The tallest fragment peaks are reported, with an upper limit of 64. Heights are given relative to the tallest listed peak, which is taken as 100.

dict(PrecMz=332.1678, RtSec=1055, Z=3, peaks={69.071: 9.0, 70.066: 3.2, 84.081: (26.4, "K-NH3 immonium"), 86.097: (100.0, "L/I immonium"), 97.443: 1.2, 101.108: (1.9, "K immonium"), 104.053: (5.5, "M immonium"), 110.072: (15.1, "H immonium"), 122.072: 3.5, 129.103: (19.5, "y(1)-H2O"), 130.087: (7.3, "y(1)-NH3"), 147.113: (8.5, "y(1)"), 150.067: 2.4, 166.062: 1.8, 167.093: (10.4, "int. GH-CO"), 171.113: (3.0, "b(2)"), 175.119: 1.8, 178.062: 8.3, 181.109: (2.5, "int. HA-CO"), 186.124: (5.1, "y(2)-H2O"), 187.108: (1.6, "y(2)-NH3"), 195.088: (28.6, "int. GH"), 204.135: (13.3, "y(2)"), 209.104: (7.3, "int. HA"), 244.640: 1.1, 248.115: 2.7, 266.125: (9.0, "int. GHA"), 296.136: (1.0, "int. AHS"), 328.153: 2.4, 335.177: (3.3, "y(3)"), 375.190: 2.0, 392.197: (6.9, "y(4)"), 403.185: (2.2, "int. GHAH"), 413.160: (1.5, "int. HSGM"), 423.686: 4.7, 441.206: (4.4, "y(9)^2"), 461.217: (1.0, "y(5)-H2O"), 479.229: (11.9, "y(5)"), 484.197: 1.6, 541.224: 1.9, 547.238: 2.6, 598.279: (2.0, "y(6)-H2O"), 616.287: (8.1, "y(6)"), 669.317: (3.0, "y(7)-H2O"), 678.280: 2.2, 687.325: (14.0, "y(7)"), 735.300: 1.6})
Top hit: IGHAHSGMGK [very high, 99%]
Modified residues: none | Formula: C41H67N15O12S | Precursor error: +0.1 ppm | Matched intensity: 86% | Cleavages seen: 9 of 9 | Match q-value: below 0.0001 | Protein match: Synapsin-2 (Syn2, Q64332) | Protein's organism: Mus musculus | Residues the ladder does not order: none

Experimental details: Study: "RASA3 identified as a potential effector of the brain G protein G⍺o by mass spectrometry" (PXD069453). The sample comes from Mus musculus. Sample conditions: material: whole brain lysate immunoprecipitate; treatment: anti-Gαo IP, GDP; dose: 100 µM nucleotide; extract: gel plug in-gel tryptic digest. The peptides come from proteins digested with trypsin. MS instrument: Q Exactive Plus | fragmentation: HCD.